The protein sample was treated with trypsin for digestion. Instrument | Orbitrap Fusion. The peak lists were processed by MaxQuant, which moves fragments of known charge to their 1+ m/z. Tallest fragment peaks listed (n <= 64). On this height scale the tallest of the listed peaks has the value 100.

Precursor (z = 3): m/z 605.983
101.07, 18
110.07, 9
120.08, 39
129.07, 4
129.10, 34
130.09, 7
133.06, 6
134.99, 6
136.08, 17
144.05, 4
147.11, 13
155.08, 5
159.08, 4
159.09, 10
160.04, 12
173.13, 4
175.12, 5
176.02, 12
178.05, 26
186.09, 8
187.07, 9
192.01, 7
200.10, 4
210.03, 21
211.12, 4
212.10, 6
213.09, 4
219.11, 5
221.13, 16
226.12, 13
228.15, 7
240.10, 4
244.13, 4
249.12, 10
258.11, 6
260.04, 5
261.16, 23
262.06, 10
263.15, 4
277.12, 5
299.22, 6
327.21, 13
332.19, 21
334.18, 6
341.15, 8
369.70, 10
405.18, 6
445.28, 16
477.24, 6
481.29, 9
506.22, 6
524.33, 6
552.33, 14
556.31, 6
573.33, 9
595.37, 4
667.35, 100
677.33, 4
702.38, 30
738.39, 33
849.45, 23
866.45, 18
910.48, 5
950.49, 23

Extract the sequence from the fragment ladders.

The precursor's neutral mass is 1814.927 Da, given m/z 605.983 and charge 3+.

We read the y series from the C-terminus, starting from water plus a proton (19.018):
y1 147.11: +128.09 = K
y2 261.16: +114.05 = N
y3 332.19: +71.03 = A
y4 445.28: +113.09 = L/I
y5 573.33: +128.05 = Q
y6 702.38: +129.05 = E
y7 849.45: +147.07 = F
y8 950.49: +101.04 = T
What remains between the final y ion and the whole peptide (MH+)? 865.44 = an unassigned stretch

Stepping through the b ions from the N-terminus, beginning from a proton (1.007):
b2 228.15: +227.14 = a gap (could be A + R, or L/I + N, or Q + V, in either order)
b3 327.21: +99.06 = V
b5 481.29: +154.08 = a gap (could be G + P, in either order)
b6 552.33: +71.04 = A
b7 667.35: +115.02 = D
b8 738.39: +71.04 = A
b9 866.45: +128.06 = Q

Together the steps give <227.14>V<154.08>ADAQTFEQLANK, with each open stretch written as its mass. L stands for leucine or isoleucine, which have the same mass.

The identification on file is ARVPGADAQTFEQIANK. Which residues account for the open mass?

- AR: calculated 227.138, observed 227.14
- PG: calculated 154.074, observed 154.08
Peptide mass: 1814.928 Da (calculated).

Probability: 99%
Peak assignments: 101.07 = immonium Q; 120.08 = immonium F; 129.07 = GA internal; 129.10 = y1-H2O+; 130.09 = y1-NH3+; 147.11 = y1+; 155.08 = PG internal; 159.08 = AD-CO internal; 186.09 = AN internal; 187.07 = AD internal; 200.10 = AQ internal; 211.12 = b2-NH3+; 221.13 = TF-CO internal; 226.12 = PGA internal; 228.15 = b2+; 240.10 = EQ-H2O internal; 244.13 = y2-NH3+; 249.12 = TF internal; 258.11 = EQ internal; 261.16 = y2+; 277.12 = FE internal; 299.22 = a3+; 327.21 = b3+; 332.19 = y3+; 334.18 = b7++; 341.15 = PGAD internal; 369.70 = b8++; 405.18 = FEQ internal; 445.28 = y4+; 481.29 = b5+; 506.22 = QTFE internal; 524.33 = a6+; 552.33 = b6+; 556.31 = y5-NH3+; 573.33 = y5+; 667.35 = b7+; 677.33 = b13-H2O++; 702.38 = y6+; 738.39 = b8+; 849.45 = y7+; 866.45 = b9+; 950.49 = y8+